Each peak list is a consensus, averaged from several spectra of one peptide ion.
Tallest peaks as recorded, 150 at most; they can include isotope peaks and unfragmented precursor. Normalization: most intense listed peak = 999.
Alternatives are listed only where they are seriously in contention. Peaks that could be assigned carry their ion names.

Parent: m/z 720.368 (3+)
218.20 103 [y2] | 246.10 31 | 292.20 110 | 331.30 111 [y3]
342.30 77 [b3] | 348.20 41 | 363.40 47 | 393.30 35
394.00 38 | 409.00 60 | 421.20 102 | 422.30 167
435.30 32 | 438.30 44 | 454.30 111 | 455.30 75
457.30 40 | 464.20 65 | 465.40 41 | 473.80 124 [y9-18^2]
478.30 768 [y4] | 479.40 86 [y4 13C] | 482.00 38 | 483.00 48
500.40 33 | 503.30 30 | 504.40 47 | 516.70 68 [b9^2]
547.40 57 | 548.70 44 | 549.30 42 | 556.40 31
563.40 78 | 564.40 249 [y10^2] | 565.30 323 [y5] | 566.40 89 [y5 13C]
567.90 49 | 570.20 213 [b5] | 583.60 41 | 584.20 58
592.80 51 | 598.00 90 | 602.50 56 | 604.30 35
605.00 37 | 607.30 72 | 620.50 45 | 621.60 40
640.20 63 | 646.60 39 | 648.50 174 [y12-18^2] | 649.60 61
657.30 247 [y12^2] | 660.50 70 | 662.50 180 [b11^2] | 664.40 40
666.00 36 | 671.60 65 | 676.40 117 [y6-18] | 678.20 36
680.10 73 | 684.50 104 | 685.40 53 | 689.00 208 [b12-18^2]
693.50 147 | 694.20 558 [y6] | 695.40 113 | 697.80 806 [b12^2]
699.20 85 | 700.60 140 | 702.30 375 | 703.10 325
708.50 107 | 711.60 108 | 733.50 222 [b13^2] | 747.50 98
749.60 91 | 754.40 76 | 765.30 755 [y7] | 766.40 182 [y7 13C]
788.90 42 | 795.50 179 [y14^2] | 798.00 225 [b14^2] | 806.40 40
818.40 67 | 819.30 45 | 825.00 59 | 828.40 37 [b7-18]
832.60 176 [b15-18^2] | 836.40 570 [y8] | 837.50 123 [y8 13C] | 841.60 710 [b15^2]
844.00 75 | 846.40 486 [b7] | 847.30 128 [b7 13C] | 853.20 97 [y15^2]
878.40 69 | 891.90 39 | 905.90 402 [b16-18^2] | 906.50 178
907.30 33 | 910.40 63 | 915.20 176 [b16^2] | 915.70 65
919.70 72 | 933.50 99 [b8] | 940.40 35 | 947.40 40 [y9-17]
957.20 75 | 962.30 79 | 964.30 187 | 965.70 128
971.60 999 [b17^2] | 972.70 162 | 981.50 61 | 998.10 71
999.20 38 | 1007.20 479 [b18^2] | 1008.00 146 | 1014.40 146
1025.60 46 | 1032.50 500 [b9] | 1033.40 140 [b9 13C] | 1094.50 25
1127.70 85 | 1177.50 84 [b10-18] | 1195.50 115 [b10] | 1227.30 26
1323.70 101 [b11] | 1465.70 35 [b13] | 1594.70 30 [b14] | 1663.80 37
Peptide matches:
* LDLLDFESVYQAAESFIAK 0.99
Mods: none
Formula: C100H151N21O32
Cleavages seen: 15 of 18
Protein: Uncharacterized oxidoreductase C736.13 (SPCC736.13, O74959)
Location: 100-118
Taxon: Schizosaccharomyces pombe

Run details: The origin of the sample is Schizosaccharomyces pombe. The experiment used CID for fragmentation. Fragment m/z values are accurate only to about 0.5.